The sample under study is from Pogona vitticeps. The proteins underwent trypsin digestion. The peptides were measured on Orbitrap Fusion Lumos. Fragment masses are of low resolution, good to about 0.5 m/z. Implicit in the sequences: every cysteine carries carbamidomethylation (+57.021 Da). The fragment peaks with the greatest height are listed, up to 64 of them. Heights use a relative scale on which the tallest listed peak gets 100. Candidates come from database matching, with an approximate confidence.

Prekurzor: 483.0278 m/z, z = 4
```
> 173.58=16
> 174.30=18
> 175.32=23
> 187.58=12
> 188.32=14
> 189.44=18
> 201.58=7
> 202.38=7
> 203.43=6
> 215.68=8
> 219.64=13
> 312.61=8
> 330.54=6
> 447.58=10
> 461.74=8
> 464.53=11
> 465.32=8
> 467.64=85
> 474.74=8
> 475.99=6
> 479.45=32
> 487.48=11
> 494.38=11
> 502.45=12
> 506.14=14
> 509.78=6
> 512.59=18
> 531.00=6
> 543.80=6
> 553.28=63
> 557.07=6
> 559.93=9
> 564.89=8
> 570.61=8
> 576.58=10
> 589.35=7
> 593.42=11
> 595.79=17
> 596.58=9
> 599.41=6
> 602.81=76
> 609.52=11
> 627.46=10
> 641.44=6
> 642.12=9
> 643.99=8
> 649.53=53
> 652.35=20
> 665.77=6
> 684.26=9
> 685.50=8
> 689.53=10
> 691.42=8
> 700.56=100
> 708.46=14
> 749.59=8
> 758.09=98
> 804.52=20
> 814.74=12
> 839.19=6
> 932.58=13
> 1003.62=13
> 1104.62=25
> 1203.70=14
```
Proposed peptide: SLTLDPVVTAKDIEAKTK, very high, 99%
Share of listed intensity explained: 55%
Bond coverage: 10 of 17
Protein: Heat shock 70 kDa protein 4 (HSPA4, A0A6J0UM87)
Location: 768-785
Residues whose order the peaks leave open: S1-T3, I13-K18
Interpreted peaks: 689.53 [y6], 804.52 [y7], 932.58 [y8], 1003.62 [y9], 502.45 [y9++], 1104.62 [y10], 553.28 [y10++], 1203.70 [y11], 602.81 [y11++], 652.35 [y12++], 700.56 [y13++], 467.64 [y13+++], 758.09 [y14++], 814.74 [y15++], 627.46 [b6], 543.80 [y10-H2O++], 593.42 [y11-H2O++], 691.42 [y13-H2O++], 708.46 [b7-H2O], 599.41 [a6]